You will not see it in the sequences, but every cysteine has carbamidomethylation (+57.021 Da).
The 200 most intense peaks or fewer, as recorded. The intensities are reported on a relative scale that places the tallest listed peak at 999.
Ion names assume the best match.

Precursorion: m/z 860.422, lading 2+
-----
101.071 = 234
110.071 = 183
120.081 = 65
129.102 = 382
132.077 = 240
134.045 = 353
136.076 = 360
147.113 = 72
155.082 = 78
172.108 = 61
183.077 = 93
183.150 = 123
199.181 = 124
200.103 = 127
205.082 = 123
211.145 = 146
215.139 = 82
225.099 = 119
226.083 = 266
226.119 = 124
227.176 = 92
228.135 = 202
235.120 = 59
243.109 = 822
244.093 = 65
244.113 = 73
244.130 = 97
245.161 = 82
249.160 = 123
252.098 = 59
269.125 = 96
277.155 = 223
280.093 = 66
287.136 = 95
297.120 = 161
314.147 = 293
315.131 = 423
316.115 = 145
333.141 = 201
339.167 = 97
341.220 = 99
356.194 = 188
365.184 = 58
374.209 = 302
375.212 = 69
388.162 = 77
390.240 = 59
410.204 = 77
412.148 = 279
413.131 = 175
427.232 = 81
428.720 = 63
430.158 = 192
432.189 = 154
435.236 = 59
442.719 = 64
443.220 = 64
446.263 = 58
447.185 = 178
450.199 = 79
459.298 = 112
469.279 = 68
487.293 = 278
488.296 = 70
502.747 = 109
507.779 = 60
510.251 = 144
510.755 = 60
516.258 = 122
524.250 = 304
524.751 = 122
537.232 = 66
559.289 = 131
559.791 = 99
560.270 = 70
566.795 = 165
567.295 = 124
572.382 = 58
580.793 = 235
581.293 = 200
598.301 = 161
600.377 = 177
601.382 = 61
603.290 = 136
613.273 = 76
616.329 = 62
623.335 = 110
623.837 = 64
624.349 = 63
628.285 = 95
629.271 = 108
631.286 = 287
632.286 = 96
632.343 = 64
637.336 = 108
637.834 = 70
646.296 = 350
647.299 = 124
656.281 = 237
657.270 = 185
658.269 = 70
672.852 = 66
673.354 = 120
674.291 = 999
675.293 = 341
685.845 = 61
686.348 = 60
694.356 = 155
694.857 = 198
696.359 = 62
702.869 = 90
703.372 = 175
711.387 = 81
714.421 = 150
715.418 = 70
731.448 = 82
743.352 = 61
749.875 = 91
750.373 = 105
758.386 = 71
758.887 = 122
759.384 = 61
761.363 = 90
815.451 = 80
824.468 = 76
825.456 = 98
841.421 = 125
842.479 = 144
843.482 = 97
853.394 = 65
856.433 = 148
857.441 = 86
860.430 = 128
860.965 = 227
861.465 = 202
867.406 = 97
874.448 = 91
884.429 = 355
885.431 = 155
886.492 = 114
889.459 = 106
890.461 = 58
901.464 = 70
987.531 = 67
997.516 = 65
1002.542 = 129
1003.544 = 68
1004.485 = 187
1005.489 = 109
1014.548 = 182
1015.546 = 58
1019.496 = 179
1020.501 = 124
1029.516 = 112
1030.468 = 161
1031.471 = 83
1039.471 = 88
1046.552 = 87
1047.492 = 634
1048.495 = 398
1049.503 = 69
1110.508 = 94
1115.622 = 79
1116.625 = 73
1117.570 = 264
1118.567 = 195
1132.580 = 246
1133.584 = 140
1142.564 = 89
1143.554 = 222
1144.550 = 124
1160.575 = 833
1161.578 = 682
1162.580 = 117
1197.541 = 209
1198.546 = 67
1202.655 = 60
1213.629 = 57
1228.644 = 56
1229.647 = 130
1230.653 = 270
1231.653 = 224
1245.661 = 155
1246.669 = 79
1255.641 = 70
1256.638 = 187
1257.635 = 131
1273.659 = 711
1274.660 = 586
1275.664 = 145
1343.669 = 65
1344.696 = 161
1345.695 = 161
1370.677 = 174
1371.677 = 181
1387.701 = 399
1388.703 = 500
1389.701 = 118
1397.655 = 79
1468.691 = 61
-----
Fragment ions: none made
Best match: no reliable match
Precursor neutral mass: 1718.829 Da

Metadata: Biological source: Borreliella burgdorferi.